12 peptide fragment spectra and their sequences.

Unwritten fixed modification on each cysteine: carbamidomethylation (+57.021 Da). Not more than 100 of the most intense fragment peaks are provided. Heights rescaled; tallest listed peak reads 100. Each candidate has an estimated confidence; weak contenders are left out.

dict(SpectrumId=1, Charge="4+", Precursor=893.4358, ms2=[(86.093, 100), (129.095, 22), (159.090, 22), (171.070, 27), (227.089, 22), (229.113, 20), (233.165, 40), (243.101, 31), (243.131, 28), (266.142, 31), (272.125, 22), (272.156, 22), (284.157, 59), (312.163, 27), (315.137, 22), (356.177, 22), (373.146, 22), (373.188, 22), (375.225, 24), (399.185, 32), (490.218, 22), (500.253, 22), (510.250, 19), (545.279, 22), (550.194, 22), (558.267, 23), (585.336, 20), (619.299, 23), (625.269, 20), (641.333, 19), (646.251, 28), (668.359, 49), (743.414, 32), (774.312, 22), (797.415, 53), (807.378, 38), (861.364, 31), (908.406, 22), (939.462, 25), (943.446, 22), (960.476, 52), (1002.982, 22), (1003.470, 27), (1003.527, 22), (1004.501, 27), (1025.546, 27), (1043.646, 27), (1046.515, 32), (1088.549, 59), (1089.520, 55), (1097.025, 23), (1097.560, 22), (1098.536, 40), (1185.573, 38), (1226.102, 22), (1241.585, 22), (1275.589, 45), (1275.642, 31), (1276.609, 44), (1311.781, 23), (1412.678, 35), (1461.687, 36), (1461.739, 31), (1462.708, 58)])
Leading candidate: ESISSCNTIESGITSPSVLFWWEYEHNNRK
P(correct): 90%
Modified residues: only the fixed ones | Formula: C157H232N42O52S | Calculated monoisotopic mass: 3569.6521 Da | Protein's organism: Homo sapiens
Labelled peaks: [(668.36, "y5"), (797.42, "y6"), (960.48, "y7"), (1089.52, "y8"), (1275.59, "y9"), (1461.69, "y10"), (1002.98, "y15 2+"), (1046.52, "y16 2+"), (1097.03, "y17 2+"), (943.45, "y7-NH3"), (312.16, "b3-H2O"), (399.19, "b4-H2O"), (646.25, "b6-H2O"), (861.36, "b8-H2O"), (272.13, "int SPS"), (159.09, "immonium W")]

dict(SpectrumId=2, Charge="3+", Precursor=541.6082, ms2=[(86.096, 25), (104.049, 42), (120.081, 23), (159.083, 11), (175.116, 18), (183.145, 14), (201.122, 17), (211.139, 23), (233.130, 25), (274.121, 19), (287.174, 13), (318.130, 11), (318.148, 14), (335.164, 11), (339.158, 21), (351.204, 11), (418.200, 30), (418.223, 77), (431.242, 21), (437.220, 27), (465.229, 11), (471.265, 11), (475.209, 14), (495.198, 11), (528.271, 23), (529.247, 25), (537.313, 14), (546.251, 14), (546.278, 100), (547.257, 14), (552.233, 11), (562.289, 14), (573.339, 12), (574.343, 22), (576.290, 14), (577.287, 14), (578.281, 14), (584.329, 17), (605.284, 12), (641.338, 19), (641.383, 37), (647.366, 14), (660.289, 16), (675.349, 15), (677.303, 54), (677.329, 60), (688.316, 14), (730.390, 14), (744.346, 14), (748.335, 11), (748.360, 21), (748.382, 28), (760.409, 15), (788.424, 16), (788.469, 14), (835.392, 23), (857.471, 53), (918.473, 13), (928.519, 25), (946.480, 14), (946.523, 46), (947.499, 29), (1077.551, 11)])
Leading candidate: LPLPYGFSAMQGWR
P(correct): 90%
Modified residues: none | Formula: C77H111N19O18S | Calculated monoisotopic mass: 1621.8075 Da | Protein's organism: Homo sapiens
Labelled peaks: [(175.12, "y1"), (418.22, "y3"), (546.28, "y4"), (677.33, "y5"), (339.16, "y5 2+"), (748.36, "y6"), (835.39, "y7"), (418.20, "y7 2+"), (788.42, "b7"), (946.52, "b9"), (1077.55, "b10"), (528.27, "y4-H2O"), (529.25, "y4-NH3"), (660.29, "y5-NH3"), (857.47, "b8-H2O"), (318.15, "int PYG"), (471.27, "int PLPY"), (675.35, "int PLPYGF"), (86.10, "immonium L/I"), (120.08, "immonium F")]

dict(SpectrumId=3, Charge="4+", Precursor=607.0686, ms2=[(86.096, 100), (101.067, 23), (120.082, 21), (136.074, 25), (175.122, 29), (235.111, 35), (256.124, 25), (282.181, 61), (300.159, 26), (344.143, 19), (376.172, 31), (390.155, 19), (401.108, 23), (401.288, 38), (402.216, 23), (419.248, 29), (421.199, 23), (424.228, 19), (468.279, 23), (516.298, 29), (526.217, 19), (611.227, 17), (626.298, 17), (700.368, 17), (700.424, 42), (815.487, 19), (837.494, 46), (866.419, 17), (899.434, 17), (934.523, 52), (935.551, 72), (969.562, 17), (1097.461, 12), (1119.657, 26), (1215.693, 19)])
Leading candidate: GSQECFQFILPALPHAIDLLR
P(correct): 90%
Modified residues: only the fixed ones | Formula: C111H173N29O30S | Calculated monoisotopic mass: 2424.2624 Da | Protein's organism: Homo sapiens
Labelled peaks: [(175.12, "y1"), (401.29, "y3"), (700.42, "y6"), (837.49, "y7"), (419.25, "y7 2+"), (1097.46, "b9"), (282.18, "int LPA"), (86.10, "immonium L/I"), (120.08, "immonium F")]

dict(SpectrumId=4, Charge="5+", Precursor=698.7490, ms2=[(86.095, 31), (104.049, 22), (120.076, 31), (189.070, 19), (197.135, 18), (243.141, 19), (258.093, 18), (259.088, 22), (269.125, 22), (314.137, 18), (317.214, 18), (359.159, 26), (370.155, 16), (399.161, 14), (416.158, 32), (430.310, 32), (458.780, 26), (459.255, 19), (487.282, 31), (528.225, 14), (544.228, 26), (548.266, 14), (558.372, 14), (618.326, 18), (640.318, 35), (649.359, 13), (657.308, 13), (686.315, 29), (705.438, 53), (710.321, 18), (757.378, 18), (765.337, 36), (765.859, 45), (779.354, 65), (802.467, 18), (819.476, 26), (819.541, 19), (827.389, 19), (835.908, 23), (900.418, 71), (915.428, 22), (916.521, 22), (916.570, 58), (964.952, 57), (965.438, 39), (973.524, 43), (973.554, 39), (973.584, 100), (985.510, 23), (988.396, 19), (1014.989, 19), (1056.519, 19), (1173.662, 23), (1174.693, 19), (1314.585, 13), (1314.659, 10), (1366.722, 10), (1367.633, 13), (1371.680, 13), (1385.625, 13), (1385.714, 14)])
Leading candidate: YDHQAEEDLRNWIEEVTGMSIGPNFQLGLK
P(correct): 90%
Modified residues: none | Formula: C154H233N41O50S | Calculated monoisotopic mass: 3488.6671 Da | Protein's organism: Homo sapiens
Labelled peaks: [(317.21, "y3"), (430.31, "y4"), (558.37, "y5"), (705.44, "y6"), (819.48, "y7"), (916.52, "y8"), (973.55, "y9"), (487.28, "y9 2+"), (1173.66, "y11"), (416.16, "b3"), (544.23, "b4"), (686.32, "b11 2+"), (779.35, "b12 2+"), (900.42, "b14 2+"), (710.32, "b17 3+"), (802.47, "y7-NH3"), (827.39, "b13-NH3 2+"), (269.13, "int GPN"), (86.10, "immonium L/I")]

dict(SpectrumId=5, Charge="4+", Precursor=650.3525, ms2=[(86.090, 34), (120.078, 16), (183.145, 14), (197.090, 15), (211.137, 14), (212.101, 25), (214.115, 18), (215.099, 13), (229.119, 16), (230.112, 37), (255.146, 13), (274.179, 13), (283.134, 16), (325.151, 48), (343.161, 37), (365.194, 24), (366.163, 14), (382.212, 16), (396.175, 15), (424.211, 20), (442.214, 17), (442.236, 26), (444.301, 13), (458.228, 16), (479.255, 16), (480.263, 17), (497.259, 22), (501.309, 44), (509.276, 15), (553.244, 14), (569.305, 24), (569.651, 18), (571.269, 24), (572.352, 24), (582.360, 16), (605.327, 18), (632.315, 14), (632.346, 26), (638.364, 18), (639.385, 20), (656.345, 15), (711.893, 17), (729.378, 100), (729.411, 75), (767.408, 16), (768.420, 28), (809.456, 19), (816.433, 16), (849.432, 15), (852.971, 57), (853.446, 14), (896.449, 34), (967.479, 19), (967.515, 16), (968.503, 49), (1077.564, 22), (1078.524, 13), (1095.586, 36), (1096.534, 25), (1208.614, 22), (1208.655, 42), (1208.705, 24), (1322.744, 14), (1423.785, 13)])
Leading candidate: [+42.0106]-ATQVEPLLPGGATLLQAEEHGGLVR
P(correct): 99%
Modified residues: acetylation on the N-terminus | Formula: C114H188N32O37 | Calculated monoisotopic mass: 2597.3813 Da | Protein's organism: Homo sapiens
Labelled peaks: [(444.30, "y4"), (501.31, "y5"), (638.36, "y6"), (767.41, "y7"), (896.45, "y8"), (967.48, "y9"), (1208.66, "y11"), (711.89, "y13 2+"), (852.97, "y17 2+"), (215.10, "b2"), (343.16, "b3"), (442.24, "b4"), (571.27, "b5"), (1077.56, "y10-H2O"), (1078.52, "y10-NH3"), (197.09, "b2-H2O"), (325.15, "b3-H2O"), (424.21, "b4-H2O"), (212.10, "int PGG"), (230.11, "int GAT"), (365.19, "int HGGL")]

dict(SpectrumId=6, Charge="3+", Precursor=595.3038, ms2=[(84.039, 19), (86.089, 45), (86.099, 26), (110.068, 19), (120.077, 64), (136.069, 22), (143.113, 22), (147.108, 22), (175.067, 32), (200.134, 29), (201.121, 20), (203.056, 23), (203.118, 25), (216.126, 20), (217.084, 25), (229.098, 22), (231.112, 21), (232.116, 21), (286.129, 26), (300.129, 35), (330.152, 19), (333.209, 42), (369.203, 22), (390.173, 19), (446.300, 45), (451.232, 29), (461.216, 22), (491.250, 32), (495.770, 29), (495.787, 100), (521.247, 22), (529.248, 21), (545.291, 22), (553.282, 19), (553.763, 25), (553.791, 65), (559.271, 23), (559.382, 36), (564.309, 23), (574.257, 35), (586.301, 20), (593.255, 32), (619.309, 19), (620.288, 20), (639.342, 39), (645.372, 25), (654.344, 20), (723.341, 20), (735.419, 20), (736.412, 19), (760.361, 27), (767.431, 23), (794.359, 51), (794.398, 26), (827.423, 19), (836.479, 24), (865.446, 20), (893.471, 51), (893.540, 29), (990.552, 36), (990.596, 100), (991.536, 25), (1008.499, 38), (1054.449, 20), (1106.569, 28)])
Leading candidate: VMYTPMAPGNYLISVK
P(correct): 90%
Modified residues: none | Formula: C82H130N18O22S2 | Calculated monoisotopic mass: 1782.9048 Da | Protein's organism: Homo sapiens
Labelled peaks: [(333.21, "y3"), (446.30, "y4"), (559.38, "y5"), (836.48, "y7"), (990.55, "y9"), (495.79, "y9 2+"), (231.11, "b2"), (794.36, "b7"), (203.12, "a2")]

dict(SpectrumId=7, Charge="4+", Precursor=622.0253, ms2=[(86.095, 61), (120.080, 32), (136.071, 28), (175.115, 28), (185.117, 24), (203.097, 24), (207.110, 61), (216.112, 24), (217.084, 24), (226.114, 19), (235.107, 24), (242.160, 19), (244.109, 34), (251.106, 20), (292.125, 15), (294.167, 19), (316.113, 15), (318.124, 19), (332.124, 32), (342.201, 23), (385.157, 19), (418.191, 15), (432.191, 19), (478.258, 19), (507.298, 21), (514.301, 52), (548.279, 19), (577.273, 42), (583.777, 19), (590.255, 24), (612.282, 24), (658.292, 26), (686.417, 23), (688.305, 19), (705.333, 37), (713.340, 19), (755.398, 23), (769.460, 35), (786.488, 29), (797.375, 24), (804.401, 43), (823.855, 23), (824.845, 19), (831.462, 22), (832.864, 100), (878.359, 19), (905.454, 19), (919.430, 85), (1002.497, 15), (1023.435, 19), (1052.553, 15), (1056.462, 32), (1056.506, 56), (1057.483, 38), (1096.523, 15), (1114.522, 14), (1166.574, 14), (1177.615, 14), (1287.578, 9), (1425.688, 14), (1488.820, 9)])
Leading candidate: SFGWETLDSFMQHDVQELCR
P(correct): 99%
Modified residues: only the fixed ones | Formula: C108H157N29O35S2 | Calculated monoisotopic mass: 2484.0838 Da | Protein's organism: Homo sapiens
Labelled peaks: [(175.12, "y1"), (577.27, "y4"), (705.33, "y5"), (804.40, "y6"), (919.43, "y7"), (1056.51, "y8"), (658.29, "y10 2+"), (832.86, "y13 2+"), (235.11, "b2"), (292.13, "b3"), (1023.44, "b9"), (318.12, "y2-NH3"), (688.31, "y5-NH3"), (583.78, "y9-H2O 2+"), (823.86, "y13-H2O 2+"), (207.11, "a2"), (216.11, "int GW-CO"), (244.11, "int GW"), (86.10, "immonium L/I"), (120.08, "immonium F")]

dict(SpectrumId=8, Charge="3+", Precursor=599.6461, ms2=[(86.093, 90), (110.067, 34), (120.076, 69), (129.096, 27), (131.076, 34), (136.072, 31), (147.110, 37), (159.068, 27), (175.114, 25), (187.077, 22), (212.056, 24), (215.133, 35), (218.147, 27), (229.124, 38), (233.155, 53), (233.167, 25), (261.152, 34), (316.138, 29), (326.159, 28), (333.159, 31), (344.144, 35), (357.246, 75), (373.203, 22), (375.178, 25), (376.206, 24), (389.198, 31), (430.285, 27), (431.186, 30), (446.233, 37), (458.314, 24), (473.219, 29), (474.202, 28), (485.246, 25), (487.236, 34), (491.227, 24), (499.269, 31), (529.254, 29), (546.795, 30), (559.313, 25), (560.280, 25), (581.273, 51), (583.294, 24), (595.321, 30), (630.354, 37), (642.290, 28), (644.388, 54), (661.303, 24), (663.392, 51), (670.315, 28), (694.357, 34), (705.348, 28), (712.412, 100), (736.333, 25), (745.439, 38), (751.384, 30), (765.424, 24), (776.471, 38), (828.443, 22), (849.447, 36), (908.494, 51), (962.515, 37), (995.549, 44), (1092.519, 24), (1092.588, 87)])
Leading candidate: SANAFLTPSYTWTPLK
P(correct): 90%
Modified residues: none | Formula: C85H125N19O24 | Calculated monoisotopic mass: 1795.9145 Da | Protein's organism: Homo sapiens
Labelled peaks: [(147.11, "y1"), (357.25, "y3"), (644.39, "y5"), (745.44, "y6"), (908.49, "y7"), (1092.59, "y9"), (546.80, "y9 2+"), (491.23, "b5"), (705.35, "b7"), (446.23, "y7-NH3 2+"), (473.22, "b5-H2O"), (474.20, "b5-NH3"), (333.16, "int NAF"), (736.33, "int PSYTWT")]

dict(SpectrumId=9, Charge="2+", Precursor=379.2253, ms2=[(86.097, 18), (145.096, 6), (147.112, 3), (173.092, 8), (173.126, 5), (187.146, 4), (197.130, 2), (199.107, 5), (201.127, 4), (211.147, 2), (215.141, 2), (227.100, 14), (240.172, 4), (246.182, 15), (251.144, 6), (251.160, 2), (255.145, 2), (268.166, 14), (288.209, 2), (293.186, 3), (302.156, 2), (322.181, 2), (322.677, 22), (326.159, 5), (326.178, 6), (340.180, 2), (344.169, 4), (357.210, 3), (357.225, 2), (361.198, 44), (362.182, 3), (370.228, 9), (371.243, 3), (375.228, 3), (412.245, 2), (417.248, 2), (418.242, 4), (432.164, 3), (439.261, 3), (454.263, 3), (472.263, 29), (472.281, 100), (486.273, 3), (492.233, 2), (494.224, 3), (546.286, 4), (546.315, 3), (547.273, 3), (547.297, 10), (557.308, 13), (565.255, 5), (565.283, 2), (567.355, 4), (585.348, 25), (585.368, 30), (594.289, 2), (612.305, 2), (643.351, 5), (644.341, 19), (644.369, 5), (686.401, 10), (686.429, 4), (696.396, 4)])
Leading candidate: ATIPEVK
P(correct): 99%
Modified residues: none | Formula: C34H60N8O11 | Calculated monoisotopic mass: 756.4382 Da | Protein's organism: Homo sapiens
Labelled peaks: [(147.11, "y1"), (246.18, "y2"), (375.23, "y3"), (472.28, "y4"), (585.37, "y5"), (293.19, "y5 2+"), (686.40, "y6"), (173.09, "b2"), (357.21, "y3-H2O"), (454.26, "y4-H2O"), (567.36, "y5-H2O"), (268.17, "b3-H2O"), (145.10, "a2"), (370.23, "parent-H2O 2+"), (187.15, "int TI-CO"), (197.13, "int TI-H2O"), (211.15, "int IP"), (215.14, "int TI"), (439.26, "int IPEV"), (86.10, "immonium L/I")]

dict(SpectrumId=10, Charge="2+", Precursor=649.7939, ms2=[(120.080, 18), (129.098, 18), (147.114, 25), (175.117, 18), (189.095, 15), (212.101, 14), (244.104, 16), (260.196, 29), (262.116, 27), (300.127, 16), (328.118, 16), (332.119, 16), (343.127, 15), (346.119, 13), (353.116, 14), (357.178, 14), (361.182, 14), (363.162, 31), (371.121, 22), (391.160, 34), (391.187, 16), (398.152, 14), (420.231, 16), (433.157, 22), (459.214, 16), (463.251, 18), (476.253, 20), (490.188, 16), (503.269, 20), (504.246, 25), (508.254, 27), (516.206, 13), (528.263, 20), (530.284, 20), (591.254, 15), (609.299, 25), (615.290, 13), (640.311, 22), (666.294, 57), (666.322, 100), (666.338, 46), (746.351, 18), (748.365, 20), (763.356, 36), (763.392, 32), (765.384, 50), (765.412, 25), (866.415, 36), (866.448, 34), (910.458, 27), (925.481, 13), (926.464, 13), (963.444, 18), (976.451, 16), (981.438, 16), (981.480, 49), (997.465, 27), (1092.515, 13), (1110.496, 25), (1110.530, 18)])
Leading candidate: TSEDTVGTFADR
P(correct): 99%
Modified residues: none | Formula: C53H83N15O23 | Calculated monoisotopic mass: 1297.5786 Da | Protein's organism: Homo sapiens
Labelled peaks: [(175.12, "y1"), (361.18, "y3"), (508.25, "y4"), (609.30, "y5"), (666.32, "y6"), (765.38, "y7"), (866.45, "y8"), (981.48, "y9"), (1110.50, "y10"), (433.16, "b4"), (748.37, "y7-NH3"), (963.44, "y9-H2O"), (1092.52, "y10-H2O"), (120.08, "immonium F")]

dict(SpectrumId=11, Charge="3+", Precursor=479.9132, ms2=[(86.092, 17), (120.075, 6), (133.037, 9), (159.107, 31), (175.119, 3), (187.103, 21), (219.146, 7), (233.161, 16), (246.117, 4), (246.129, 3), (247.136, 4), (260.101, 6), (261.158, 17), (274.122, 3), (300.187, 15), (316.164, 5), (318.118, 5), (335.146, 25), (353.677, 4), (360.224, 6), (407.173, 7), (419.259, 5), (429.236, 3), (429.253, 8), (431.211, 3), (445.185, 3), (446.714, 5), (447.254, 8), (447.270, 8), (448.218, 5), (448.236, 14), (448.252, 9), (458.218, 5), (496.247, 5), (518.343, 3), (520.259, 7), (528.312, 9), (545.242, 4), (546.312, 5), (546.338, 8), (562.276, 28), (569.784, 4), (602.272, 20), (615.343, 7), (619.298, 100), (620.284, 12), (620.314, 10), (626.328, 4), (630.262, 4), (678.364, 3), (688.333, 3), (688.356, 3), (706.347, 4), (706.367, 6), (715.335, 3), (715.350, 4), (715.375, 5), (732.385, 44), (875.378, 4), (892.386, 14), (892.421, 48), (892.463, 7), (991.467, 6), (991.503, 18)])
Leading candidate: SVLFVCLGNICR
P(correct): 99%
Modified residues: only the fixed ones | Formula: C62H104N18O17S2 | Calculated monoisotopic mass: 1436.7268 Da | Protein's organism: Homo sapiens
Labelled peaks: [(175.12, "y1"), (335.15, "y2"), (448.24, "y3"), (562.28, "y4"), (619.30, "y5"), (732.39, "y6"), (892.42, "y7"), (446.71, "y7 2+"), (991.47, "y8"), (496.25, "y8 2+"), (569.78, "y9 2+"), (626.33, "y10 2+"), (300.19, "b3"), (447.25, "b4"), (546.34, "b5"), (706.37, "b6"), (318.12, "y2-NH3"), (431.21, "y3-NH3"), (545.24, "y4-NH3"), (602.27, "y5-NH3"), (715.35, "y6-NH3"), (875.38, "y7-NH3"), (429.25, "b4-H2O"), (528.31, "b5-H2O"), (688.36, "b6-H2O"), (678.36, "a6"), (246.13, "int CL-CO"), (274.12, "int CL"), (407.17, "int FVC"), (445.19, "int CLGN"), (520.26, "int LFVC")]

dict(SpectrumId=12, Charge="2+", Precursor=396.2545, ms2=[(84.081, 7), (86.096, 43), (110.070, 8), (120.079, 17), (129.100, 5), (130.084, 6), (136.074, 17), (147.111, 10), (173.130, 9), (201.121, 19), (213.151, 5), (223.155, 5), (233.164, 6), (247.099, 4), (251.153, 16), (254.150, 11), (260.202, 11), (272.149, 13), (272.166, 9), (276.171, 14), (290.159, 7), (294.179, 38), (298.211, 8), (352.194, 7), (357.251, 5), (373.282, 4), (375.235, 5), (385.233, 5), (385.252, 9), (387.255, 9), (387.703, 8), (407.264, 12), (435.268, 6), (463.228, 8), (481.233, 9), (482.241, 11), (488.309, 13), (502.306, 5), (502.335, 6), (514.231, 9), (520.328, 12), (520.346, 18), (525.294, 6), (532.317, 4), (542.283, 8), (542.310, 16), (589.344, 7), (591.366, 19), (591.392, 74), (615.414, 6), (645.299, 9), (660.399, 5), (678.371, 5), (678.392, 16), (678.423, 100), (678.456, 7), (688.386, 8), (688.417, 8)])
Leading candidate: LSALLFK
P(correct): 85%
Alternatives: LSAILFK - 15%
I/L variants: identical fragment masses.
Modified residues: none | Formula: C39H66N8O9 | Calculated monoisotopic mass: 790.4953 Da
Labelled peaks (best match): [(147.11, "y1"), (294.18, "y2"), (407.26, "y3"), (520.35, "y4"), (591.39, "y5"), (678.42, "y6"), (201.12, "b2"), (272.17, "b3"), (385.25, "b4"), (129.10, "y1-H2O"), (130.08, "y1-NH3"), (276.17, "y2-H2O"), (502.34, "y4-H2O"), (660.40, "y6-H2O"), (254.15, "b3-H2O"), (173.13, "a2"), (357.25, "a4"), (387.26, "parent-H2O 2+"), (298.21, "int ALL"), (84.08, "immonium K-NH3"), (86.10, "immonium L/I"), (120.08, "immonium F")]

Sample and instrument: Sample species: Homo sapiens. iPSC protein digest analysed without prefractionation on a two-meter monolithic silica C18 capillary column coupled to a TripleTOF 5600; data searched with ProteinPilot, X!Tandem and Comet against UniProt/Swiss-Prot human. Digestion of the proteins employed trypsin. The peptides were measured on TripleTOF 5600.